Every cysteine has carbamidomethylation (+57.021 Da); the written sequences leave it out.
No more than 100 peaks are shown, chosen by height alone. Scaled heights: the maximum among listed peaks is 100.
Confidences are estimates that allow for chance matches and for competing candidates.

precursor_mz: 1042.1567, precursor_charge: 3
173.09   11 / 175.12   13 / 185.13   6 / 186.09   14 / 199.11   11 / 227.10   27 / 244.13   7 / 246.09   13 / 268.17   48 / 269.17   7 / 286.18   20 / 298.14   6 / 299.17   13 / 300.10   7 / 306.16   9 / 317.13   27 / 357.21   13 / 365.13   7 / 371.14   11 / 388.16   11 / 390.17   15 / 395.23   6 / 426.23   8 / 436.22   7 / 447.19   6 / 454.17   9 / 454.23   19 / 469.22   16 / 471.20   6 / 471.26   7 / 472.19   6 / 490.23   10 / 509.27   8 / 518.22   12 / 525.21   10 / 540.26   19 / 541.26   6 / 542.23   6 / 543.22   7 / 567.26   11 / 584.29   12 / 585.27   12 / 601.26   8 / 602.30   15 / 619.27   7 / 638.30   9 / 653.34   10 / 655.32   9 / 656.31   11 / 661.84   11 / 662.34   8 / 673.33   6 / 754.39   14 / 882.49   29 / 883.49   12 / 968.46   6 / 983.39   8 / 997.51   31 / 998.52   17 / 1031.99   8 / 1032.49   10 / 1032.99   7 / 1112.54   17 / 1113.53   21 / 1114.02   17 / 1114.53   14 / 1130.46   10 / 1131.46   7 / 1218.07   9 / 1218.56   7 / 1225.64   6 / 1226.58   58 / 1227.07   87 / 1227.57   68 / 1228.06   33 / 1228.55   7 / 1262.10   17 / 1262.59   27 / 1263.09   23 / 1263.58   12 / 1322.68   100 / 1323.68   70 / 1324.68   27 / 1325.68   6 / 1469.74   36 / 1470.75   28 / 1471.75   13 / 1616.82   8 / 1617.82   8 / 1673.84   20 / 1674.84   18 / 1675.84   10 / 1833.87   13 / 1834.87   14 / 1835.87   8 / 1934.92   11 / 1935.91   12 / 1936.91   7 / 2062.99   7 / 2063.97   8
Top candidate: ATIANMAPEYGATCGFFPIDDKTLAYMR
Confidence in the match: very high, 99%
Competing matches: nothing close
Calculated mass: 3123.4504 Da
Explained intensity: 88%
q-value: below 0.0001
Protein: Aconitate hydratase (acnA, Q5LR20)
Position in protein: 308-335
Protein's organism: Ruegeria pomeroyi
Measured neutral mass: 3123.448 Da
Stretches of unproven order: A1-T2, P8-E9, G11-A12, P18-I19
Explained peaks: b(2) (173.09), y(1) (175.12), internal IA (185.13), internal AN (186.09), internal PE-CO (199.11), internal PE (227.10), internal DK (244.13), internal NM (246.09), b(3)-H2O (268.17), b(3)-H2O 13C (269.17), b(3) (286.18), internal APE (298.14), internal IAN (299.17), y(2) (306.16), internal ANM (317.13), b(4) (357.21), internal CGF (365.13), internal ANMA (388.16), internal PEY (390.17), internal PEYG (447.19), b(5)-NH3 (454.23), y(3) (469.22), b(5) (471.26), internal PEYGA (518.22), y(4) (540.26), y(4) 13C (541.26), b(6)-H2O (584.29), b(6)-NH3 (585.27), b(6) (602.30), internal PEYGAT (619.27), y(5) (653.34), b(7)-H2O (655.32), b(7)-NH3 (656.31), y(11)^2+ (661.84), y(11)^2+ 13C (662.34), b(7) (673.33), y(6) (754.39), y(7) (882.49), y(7) 13C (883.49), y(8) (997.51), y(8) 13C (998.52), y(18)^2+ (1031.99), y(18)^2+ 13C (1032.49), y(18)^2+ 13C2 (1032.99), y(9) (1112.54), y(19)^2+ (1113.53), y(19)^2+ 13C (1114.02), y(19)^2+ 13C2 (1114.53), y(21)^2+ (1226.58), y(21)^2+ 13C (1227.07), y(21)^2+ 13C2 (1227.57), y(21)^2+ 13C3 (1228.06), y(22)^2+ (1262.10), y(22)^2+ 13C (1262.59), y(22)^2+ 13C2 (1263.09), y(22)^2+ 13C3 (1263.58), y(11) (1322.68), y(11) 13C (1323.68), y(11) 13C2 (1324.68), y(11) 13C3 (1325.68), y(12) (1469.74), y(12) 13C (1470.75), y(12) 13C2 (1471.75), y(13) (1616.82), y(13) 13C (1617.82), y(14) (1673.84), y(14) 13C (1674.84), y(14) 13C2 (1675.84), y(15) (1833.87), y(15) 13C (1834.87), y(15) 13C2 (1835.87), y(16) (1934.92), y(16) 13C (1935.91), y(16) 13C2 (1936.91), y(18) (2062.99)

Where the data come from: The study's record names Alteromonas macleodii and Ruegeria pomeroyi DSS-3. Recorded for this sample: strain: DSS-3; material: cells; medium: glucose + acetate. enzyme=trypsin. Spectrometer: Orbitrap Fusion.